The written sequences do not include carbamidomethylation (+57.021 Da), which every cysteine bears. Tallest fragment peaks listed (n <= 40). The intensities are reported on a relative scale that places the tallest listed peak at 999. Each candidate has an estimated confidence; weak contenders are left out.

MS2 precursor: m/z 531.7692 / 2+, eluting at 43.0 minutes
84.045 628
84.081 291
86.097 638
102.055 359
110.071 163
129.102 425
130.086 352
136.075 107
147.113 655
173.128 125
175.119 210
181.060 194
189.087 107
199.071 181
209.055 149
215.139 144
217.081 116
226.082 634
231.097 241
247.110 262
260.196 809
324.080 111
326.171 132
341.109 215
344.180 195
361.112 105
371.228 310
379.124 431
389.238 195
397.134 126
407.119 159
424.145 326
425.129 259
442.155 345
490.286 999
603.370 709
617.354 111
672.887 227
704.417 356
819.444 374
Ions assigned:
y1 +K: 147.113
y2 +I: 260.196
y3 +E: 389.238
y4 +T: 490.286
y5 +L: 603.370
y6 +T: 704.417
y7 +D: 819.444
y1-H2O: 129.102
y1-NH3: 130.086
y3-H2O: 371.228
b2-H2O: 226.082
b3-H2O: 341.109
b4-H2O: 442.155
a1: 102.055
DT-CO internal: 189.087
DT-H2O internal: 199.071
TL internal: 215.139
DT internal: 217.081
TE internal: 231.097
LTE-H2O internal: 326.171
LTE internal: 344.180
immonium E-H2O: 84.045
immonium K-NH3: 84.081
immonium L/I: 86.097
Match: ENDTLTEIK
Confidence: very high, 99%
Not ruled out: none
Modified residues: none | Molecular formula: C44H75N11O19 | Theoretical neutral mass: 1061.5241 Da | Intensity explained: 75% | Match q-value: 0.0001 | From protein: Tropomodulin-2 (Tmod2, Q9JKK7)

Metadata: Sampled organism(s): Mus musculus. Conditions of this sample: material: whole brain; genotype: microglia-specific Grb2 knockout (Cx3cr1-Cre Grb2 fl/fl); health: hydrocephalus. Protease: trypsin. How were the spectra acquired? On Q Exactive Plus, using HCD.